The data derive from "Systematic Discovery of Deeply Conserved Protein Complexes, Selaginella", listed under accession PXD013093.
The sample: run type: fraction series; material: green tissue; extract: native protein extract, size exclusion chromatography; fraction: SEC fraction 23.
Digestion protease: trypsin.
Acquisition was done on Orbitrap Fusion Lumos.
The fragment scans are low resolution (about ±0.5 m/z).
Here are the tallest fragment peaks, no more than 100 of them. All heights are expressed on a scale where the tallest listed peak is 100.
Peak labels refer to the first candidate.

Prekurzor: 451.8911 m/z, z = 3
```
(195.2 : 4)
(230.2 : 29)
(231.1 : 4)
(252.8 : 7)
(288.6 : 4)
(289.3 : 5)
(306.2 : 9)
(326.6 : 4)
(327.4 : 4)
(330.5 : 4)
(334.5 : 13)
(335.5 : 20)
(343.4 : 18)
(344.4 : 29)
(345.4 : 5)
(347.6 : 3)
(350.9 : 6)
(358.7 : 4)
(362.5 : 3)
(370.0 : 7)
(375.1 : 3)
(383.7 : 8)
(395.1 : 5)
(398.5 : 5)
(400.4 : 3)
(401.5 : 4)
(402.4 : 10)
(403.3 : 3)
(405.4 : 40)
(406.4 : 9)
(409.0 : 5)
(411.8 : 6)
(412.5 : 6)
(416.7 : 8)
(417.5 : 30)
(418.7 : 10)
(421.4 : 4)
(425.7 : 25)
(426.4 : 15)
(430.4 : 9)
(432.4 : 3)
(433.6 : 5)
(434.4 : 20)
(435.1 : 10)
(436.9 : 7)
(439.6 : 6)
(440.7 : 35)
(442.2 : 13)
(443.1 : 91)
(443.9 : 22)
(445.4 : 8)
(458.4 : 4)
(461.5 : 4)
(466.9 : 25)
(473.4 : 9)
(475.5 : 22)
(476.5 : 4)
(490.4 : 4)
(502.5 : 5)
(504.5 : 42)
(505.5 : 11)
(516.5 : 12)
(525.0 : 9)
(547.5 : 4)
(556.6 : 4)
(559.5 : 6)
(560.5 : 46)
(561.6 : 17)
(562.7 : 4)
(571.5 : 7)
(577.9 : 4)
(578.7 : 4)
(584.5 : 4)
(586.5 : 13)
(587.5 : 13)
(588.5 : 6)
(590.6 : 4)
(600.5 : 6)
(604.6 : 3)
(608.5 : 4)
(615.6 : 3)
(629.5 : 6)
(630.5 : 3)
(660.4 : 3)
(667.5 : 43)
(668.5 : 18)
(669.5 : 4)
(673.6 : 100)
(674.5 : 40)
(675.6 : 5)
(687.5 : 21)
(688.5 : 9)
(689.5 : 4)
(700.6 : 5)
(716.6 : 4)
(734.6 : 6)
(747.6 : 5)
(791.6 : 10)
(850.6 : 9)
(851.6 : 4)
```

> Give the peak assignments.
306.2 y2
405.4 y3
504.5 y4
667.5 y5
334.5 y5++
559.5 b5
687.5 b6
344.4 b6++
850.6 b7
425.7 b7++
475.5 b8++
525.0 b9++
335.5 b6-H2O++
406.4 y3 iso1
505.5 y4 iso1
668.5 y5 iso1
688.5 b6 iso1
851.6 b7 iso1

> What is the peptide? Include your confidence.
NKDNSQYVVMR
How sure: secure

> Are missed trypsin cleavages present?
The chain stayed uncut after K2, which makes 1.

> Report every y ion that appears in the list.
y2, y3, y4 and y5.